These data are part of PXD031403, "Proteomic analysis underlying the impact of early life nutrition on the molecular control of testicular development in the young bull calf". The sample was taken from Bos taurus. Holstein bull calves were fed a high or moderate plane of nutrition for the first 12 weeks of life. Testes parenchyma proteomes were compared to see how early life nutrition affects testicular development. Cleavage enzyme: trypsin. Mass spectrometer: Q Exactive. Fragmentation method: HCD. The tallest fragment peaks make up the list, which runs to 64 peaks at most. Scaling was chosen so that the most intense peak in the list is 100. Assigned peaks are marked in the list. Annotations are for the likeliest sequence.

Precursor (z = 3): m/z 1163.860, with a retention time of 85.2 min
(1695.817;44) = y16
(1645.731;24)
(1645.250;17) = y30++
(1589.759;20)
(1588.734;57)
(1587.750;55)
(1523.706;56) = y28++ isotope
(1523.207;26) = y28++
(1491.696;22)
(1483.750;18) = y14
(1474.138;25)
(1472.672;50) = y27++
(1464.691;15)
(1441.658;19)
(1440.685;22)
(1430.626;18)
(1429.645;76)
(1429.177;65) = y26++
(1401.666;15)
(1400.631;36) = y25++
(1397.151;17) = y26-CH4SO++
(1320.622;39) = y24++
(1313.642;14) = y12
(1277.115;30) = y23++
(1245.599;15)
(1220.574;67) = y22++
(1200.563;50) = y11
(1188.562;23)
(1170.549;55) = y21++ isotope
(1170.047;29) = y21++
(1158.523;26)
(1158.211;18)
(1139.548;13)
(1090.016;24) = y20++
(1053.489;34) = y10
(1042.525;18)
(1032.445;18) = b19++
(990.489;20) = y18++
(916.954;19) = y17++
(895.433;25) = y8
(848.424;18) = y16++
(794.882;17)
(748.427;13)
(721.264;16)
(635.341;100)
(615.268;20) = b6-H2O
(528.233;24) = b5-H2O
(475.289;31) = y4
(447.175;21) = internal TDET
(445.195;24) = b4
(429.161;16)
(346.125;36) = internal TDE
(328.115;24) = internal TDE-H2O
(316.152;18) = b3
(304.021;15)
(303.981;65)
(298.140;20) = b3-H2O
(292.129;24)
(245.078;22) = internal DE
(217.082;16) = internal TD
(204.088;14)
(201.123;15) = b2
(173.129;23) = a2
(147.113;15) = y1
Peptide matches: {"VTDETSGC[Carbamidomethyl]SLTC[Carbamidomethyl]AQFHPDGLIFGTGTM[Oxidation]DSQIK": "99%"}
Formula: C146H229N39O54S3
Calculated mass: 3488.5534 Da
Intensity explained: 59%
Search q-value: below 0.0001
Species: Bos taurus